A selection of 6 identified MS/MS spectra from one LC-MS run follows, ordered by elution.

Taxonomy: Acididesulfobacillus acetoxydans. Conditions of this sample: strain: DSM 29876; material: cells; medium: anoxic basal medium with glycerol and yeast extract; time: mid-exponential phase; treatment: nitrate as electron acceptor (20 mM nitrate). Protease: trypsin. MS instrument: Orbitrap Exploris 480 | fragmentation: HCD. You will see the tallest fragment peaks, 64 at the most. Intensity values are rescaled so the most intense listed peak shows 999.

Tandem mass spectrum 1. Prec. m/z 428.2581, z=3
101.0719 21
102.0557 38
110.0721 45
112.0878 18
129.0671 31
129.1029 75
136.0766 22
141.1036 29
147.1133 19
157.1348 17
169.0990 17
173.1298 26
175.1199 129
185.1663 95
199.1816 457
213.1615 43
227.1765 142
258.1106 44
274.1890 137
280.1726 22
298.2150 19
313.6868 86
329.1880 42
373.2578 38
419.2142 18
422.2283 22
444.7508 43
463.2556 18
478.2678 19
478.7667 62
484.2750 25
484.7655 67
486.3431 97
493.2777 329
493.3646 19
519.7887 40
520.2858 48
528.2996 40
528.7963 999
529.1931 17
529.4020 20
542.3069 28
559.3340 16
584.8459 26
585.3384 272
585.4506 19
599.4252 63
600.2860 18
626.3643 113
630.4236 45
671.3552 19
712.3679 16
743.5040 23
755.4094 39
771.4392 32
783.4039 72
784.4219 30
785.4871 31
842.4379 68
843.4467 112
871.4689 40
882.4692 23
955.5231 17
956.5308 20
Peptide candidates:
1) LIAPSIEREVR [secure, 99%]
PTMs: none
Protein match: Protein tex (DEACI_0626, A0A8S0WX42)
Measured neutral mass: 1281.752 Da
Fragment matches: y9++ 528.7963; a2 199.1816; y8++ 493.2777; y10++ 585.3384; b2 227.1765; y2 274.1890; y1 175.1199; y8-NH3++ 484.7655; y9-NH3++ 520.2858; y7++ 444.7508; y8+++ 329.1880; y9-H2O++ 519.7887; y7-NH3 871.4689; Imm-E 102.0557; AP-CO internal 141.1036; y4-NH3 542.3069; y8-H2O++ 484.2750; y4++ 280.1726; y5-NH3 671.3552; b3 298.2150; Imm-R-NH3 112.0878; AP internal 169.0990; y4 559.3340; PSIERE internal 712.3679
Likely co-fragmented peptide: AGEILVVR, charge 2, m/z 428.77; its peaks: b2 129.0671; b3 258.1106; y3 373.2578; y4 486.3431; y5 599.4252; y7 785.4871

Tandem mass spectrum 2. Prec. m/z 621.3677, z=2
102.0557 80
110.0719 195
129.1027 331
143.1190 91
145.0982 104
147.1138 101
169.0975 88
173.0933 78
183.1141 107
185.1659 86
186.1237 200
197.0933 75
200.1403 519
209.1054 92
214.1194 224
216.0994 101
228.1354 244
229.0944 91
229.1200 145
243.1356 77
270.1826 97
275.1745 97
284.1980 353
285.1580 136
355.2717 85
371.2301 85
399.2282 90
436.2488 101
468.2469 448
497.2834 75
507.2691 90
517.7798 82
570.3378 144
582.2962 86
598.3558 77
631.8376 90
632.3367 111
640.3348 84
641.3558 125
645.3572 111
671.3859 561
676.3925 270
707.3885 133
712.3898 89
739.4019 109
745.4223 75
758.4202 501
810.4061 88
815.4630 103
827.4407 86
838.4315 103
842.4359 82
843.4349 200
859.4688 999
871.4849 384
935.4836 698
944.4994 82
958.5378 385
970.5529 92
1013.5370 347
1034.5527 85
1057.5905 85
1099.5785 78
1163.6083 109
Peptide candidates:
1) LGIVTSPSGAALR [probable, 90%]
PTMs: none
Protein match: Exodeoxyribonuclease 7 large subunit (xseA, A0A8S0W3Z2)
Measured neutral mass: 1240.721 Da
Fragment matches: y9 859.4688; y7 671.3859; y8 758.4202; y10 958.5378; b3 284.1980; SGA internal 216.0994; GIV internal 270.1826; a2 143.1190; GIVT internal 371.2301; y9-NH3 842.4359
Likely co-fragmented peptide: VNNTGLVEVPMGM(ox)SLRK, charge 3, m/z 621.00; its peaks: y1 147.1138; b2 214.1194; y6 707.3885; y7 838.4315; y8 935.4836; y9 1034.5527

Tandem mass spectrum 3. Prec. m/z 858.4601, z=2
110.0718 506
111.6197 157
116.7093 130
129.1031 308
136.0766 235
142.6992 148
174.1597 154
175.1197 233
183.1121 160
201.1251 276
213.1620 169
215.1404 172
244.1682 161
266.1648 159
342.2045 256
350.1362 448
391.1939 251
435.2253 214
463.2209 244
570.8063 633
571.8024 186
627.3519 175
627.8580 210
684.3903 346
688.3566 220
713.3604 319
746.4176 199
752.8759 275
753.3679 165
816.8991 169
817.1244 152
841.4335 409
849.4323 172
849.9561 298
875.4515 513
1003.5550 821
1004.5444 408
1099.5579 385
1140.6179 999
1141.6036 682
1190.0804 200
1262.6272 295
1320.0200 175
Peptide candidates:
1) FSDLLHKEEILSER [secure, 99%]
PTMs: none
Protein match: AMP-dependent synthetase/ligase (DEACI_1854, A0A8S0WXY8)
Measured neutral mass: 1714.906 Da
Fragment matches: y9 1140.6179; y8 1003.5550; y9++ 570.8063; y7 875.4515; Imm-H 110.0718; b3 350.1362; b9 1099.5579; b6 713.3604; LS internal 201.1251; DLL internal 342.2045; y3 391.1939; b4 463.2209; y1 175.1197; a4 435.2253; y10++ isotope 627.8580; y6 746.4176; y10++ 627.3519; prec-H2O++ 849.4323; LS-H2O internal 183.1121; HK internal 266.1648

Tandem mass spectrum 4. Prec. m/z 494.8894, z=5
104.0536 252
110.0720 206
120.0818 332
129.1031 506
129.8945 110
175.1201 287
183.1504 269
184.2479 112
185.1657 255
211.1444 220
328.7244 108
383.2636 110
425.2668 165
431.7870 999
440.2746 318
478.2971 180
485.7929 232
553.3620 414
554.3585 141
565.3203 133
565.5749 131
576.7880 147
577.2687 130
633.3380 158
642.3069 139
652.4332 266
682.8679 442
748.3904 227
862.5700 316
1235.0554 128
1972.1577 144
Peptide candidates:
1) LVKEGFDIHPEVMIPLVIHKR [probable, 90%]
PTMs: none
Protein match: Pyruvate, phosphate dikinase (DEACI_1288, A0A8S0X7P4)
Measured neutral mass: 2469.411 Da
Fragment matches: y7++ 431.7870; b12++ 682.8679; y4 553.3620; Imm-F 120.0818; y3 440.2746; y7 862.5700; y1 175.1201; IP-CO internal 183.1504; y5 652.4332; a2 185.1657; Imm-M 104.0536; b13++ 748.3904; IP internal 211.1444; Imm-H 110.0720; b11++ 633.3380; y6++ 383.2636

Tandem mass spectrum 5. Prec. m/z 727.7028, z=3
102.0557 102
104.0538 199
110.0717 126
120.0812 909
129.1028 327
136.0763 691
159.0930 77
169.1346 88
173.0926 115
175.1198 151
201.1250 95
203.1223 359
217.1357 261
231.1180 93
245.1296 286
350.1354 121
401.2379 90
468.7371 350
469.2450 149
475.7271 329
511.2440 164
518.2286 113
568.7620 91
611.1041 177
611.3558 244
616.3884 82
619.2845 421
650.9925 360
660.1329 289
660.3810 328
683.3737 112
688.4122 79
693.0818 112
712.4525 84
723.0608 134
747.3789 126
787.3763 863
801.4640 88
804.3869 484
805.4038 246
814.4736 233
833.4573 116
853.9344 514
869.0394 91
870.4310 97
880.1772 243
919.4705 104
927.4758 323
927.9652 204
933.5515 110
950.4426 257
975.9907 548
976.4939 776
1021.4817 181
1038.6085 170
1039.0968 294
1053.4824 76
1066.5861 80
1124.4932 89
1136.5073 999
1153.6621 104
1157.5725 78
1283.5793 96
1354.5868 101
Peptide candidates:
1) MVPFVNETLVDFRQESNR [probable, 90%]
PTMs: none
Protein match: L-glutamate gamma-semialdehyde dehydrogenase (DEACI_1914, A0A8S0X513)
Measured neutral mass: 2180.087 Da
Fragment matches: Imm-F 120.0812; y16++ isotope 976.4939; y16++ 975.9907; y14++ 853.9344; y13++ 804.3869; a2 203.1223; y7++ 468.7371; y15++ 927.4758; Imm-M 104.0538; y1 175.1198; y12++ 747.3789; Imm-E 102.0557; b2 231.1180

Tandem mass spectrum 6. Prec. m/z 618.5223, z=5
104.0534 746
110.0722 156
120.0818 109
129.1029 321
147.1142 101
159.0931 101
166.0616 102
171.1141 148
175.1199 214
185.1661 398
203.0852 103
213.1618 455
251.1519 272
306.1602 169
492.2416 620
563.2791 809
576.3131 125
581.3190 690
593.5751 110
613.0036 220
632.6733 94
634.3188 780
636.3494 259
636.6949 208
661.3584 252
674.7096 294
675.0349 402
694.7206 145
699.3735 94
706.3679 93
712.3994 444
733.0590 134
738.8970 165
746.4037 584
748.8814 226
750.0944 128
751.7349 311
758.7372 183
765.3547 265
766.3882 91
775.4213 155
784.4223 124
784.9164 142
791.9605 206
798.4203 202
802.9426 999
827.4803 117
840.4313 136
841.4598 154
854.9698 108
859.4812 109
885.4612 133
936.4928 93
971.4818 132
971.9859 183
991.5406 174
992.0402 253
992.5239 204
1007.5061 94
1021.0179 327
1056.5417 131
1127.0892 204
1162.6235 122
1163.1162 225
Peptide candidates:
1) IVVAYDKTGKPITTHDLEVDGAMAAWMR [probable, 90%]
PTMs: none
Protein match: Formate--tetrahydrofolate ligase (fhs, A0A8S0VVP6)
Measured neutral mass: 3087.575 Da
Fragment matches: y4 563.2791; y5 634.3188; Imm-M 104.0534; y3 492.2416; b2 213.1618; a2 185.1661; b21+++ 751.7349; y6 765.3547; b18++ isotope 992.0402; b6 661.3584; b22++ isotope 1163.1162; y1 175.1199; b21++ 1127.0892; b18++ 991.5406; y2 306.1602; Imm-H 110.0722; b22+++ 775.4213; b22++ 1162.6235; Imm-W 159.0931